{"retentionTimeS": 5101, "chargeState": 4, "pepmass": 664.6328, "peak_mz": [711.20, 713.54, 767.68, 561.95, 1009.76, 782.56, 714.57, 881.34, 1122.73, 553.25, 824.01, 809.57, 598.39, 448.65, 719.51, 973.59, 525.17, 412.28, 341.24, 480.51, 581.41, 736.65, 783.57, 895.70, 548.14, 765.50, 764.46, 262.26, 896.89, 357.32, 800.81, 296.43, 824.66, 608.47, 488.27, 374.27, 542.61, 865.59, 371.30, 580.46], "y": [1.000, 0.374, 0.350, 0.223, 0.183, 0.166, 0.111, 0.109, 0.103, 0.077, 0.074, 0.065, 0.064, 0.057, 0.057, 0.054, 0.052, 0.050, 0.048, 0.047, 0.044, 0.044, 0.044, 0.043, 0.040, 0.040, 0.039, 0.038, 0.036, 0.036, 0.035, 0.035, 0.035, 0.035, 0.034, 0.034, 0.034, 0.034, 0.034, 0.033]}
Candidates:
#1 QLEQVIAINLLPSRDTQYLSLIK - probable, 90%
Modifications: none; Molecular formula: C120H203N31O36; Theoretical neutral mass: 2654.5007 Da; Share of listed intensity explained: 66%; Backbone bonds with an ion: 8 of 22; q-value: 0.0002; Order not fixed by the main ion series: Q1-E3, Q4-V5, I6-A7, P12-Q17, Y18-K23
Peak assignments: 736.65 = y6; 711.20 = y12^2+; 767.68 = y13^2+; 824.01 = y14^2+; 881.34 = y15^2+; 371.30 = b3; 598.39 = b5; 782.56 = b7; 895.70 = b8; 1009.76 = b9; 1122.73 = b10; 561.95 = b10^2+; 719.51 = y6-NH3; 580.46 = b5-H2O; 581.41 = b5-NH3; 764.46 = b7-H2O; 765.50 = b7-NH3; 783.57 = b7 13C

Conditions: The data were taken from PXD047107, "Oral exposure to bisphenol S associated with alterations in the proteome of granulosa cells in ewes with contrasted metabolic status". Origin (species): Ovis aries. Sample conditions: strain: Ile-de-France; material: granulosa cells from preovulatory follicles; fraction: gel band 1. The protease used was trypsin. Mass spectrometer used: LTQ Orbitrap Velos. The fragment scans are low resolution (about ±0.5 m/z).